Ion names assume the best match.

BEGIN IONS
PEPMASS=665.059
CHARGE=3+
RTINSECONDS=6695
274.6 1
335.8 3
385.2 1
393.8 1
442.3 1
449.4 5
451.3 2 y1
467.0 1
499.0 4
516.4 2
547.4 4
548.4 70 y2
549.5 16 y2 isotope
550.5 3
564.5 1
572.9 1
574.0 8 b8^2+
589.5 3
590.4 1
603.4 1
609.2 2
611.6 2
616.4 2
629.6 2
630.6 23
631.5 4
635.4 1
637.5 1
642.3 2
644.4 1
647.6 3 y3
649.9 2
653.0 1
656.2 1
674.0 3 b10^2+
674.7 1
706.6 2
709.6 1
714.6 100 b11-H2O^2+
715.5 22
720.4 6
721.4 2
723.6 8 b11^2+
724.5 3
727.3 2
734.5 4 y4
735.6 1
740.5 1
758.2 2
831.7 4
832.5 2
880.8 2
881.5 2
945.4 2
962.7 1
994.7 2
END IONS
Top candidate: [TMTpro]-SVPM[Oxidation]PLSNISVPK[TMTpro]
Est. probability: 99%
Modifications: a TMTpro tag on the N-terminus, oxidation on M4 and a TMTpro tag on K13
Formula: C77[13C]14H155N17[15N]4O25S
Theoretical neutral mass: 1992.1575 Da
Explained intensity: 61%
Bond coverage: 5 of 12
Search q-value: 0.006
Source protein: Glucocorticoid-induced transcript 1 protein (GLCCI1, Q86VQ1)
Protein positions: 277-289
Species: Homo sapiens
Observed mass: 1992.155 Da

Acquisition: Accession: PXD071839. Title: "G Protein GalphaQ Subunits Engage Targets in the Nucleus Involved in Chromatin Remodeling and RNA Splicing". In terms of species, the sample is from Homo sapiens. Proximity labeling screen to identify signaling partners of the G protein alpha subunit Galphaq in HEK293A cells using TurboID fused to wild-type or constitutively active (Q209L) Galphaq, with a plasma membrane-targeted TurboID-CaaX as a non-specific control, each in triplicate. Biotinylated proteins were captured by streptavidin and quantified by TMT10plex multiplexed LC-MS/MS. Experimental condition: strain: HEK293A; material: cells; extract: streptavidin pulldown of biotinylated proteins; multiplexed conditions: Galphaq(Q209L)-TurboID, Galphaq(wild type)-TurboID, TurboID-CaaX control. The protease here was trypsin. Acquisition details: instrument Orbitrap Fusion, fragmentation CID. Expect fragment mass errors of up to 0.5 m/z.